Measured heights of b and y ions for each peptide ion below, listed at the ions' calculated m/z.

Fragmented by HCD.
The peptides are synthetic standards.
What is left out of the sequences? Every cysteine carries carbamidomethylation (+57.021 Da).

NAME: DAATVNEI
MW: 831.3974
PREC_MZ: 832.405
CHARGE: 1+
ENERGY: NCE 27
187.071   24 = b2
258.108   49 = b3
261.145   13 = y2
359.156   100 = b4
375.187   44 = y3
458.225   33 = b5
474.256   18 = y4
572.267   13 = b6
575.304   9 = y5
646.341   9 = y6
701.310   69 = b7

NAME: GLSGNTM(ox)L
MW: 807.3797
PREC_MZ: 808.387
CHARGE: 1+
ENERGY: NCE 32
171.113   17 = b2
258.145   14 = b3
279.137   100 = y2
315.166   5 = b4
380.185   88 = y3
429.209   14 = b5
494.228   20 = y4
530.257   31 = b6
551.249   13 = y5
638.281   19 = y6
677.292   10 = b7

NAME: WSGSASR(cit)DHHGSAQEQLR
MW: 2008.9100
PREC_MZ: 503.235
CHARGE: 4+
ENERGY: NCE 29
175.119   24 = y1
274.119   5 = b2
288.203   26 = y2
337.185   5 = y5^2+
416.262   54 = y3
446.525   5 = b13^3+
513.260   13 = y9^2+
545.304   100 = y4
560.600   4 = y15^3+
576.241   4 = b6
579.607   6 = y16^3+
581.789   17 = y10^2+
608.617   29 = y17^3+
633.766   5 = b12^2+
639.303   33 = y11^2+
669.284   10 = b13^2+
673.363   23 = y5
761.361   14 = y13^2+
796.880   10 = y14^2+
888.453   13 = y8

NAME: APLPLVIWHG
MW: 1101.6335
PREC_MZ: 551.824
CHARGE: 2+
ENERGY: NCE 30
169.097   69 = b2
213.098   18 = y2
282.181   27 = b3
379.234   3 = b4
399.178   20 = y3
411.237   65 = y7^2+
467.779   9 = y8^2+
512.262   14 = y4
516.305   6 = y9^2+
611.330   18 = y5
724.414   12 = y6
821.467   100 = y7
934.551   13 = y8

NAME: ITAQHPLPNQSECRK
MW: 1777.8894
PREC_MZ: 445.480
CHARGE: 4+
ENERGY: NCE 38
147.113   11 = y1
215.139   14 = b2
232.126   2 = y3^2+
303.214   5 = y2
324.677   5 = b6^2+
340.163   20 = y5^2+
404.193   4 = y6^2+
410.208   25 = y10^3+
455.895   3 = y11^3+
461.214   14 = y7^2+
463.245   41 = y3
509.740   100 = y8^2+
566.282   11 = y9^2+
592.287   37 = y4
614.809   19 = y10^2+
648.346   55 = b6
679.319   90 = y5
683.338   8 = y11^2+
761.430   3 = b7
807.378   35 = y6
921.421   31 = y7
1018.473   66 = y8
1131.557   7 = y9
1228.610   12 = y10

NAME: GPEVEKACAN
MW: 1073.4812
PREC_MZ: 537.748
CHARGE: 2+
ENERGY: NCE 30
133.061   58 = y1
155.081   71 = b2
204.098   25 = y2
284.124   100 = b3
364.129   11 = y3
383.193   20 = b4
435.166   11 = y4
509.237   27 = y9^2+
512.235   9 = b5
563.261   32 = y5
692.303   78 = y6
791.372   61 = y7
871.398   11 = b8
920.414   35 = y8
942.435   19 = b9

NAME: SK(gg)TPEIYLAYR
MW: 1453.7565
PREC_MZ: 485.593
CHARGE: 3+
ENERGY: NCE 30
175.119   17 = y1
261.655   5 = y4^2+
329.164   3 = b5^2+
330.177   10 = b2
338.182   19 = y2
343.187   4 = y5^2+
409.219   97 = y3
431.225   25 = b3
467.237   2 = b7^2+
522.303   100 = y4
528.278   2 = b4
657.320   42 = b5
685.367   80 = y5
770.404   37 = b6
798.451   11 = y6
927.493   2 = y7
933.468   10 = b7

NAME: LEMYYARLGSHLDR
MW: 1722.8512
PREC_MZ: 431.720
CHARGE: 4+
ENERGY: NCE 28
175.119   8 = y1
243.134   16 = b2
270.648   3 = y4^2+
290.146   2 = y2
314.164   1 = y5^2+
396.548   7 = y10^3+
403.230   7 = y3
450.902   21 = y11^3+
477.267   3 = y8^2+
478.911   2 = b12^3+
494.582   23 = y12^3+
512.786   30 = y9^2+
537.596   3 = y13^3+
540.289   2 = y4
594.318   100 = y10^2+
627.321   1 = y5
675.849   100 = y11^2+
684.342   2 = y6
741.370   5 = y12^2+
797.426   1 = y7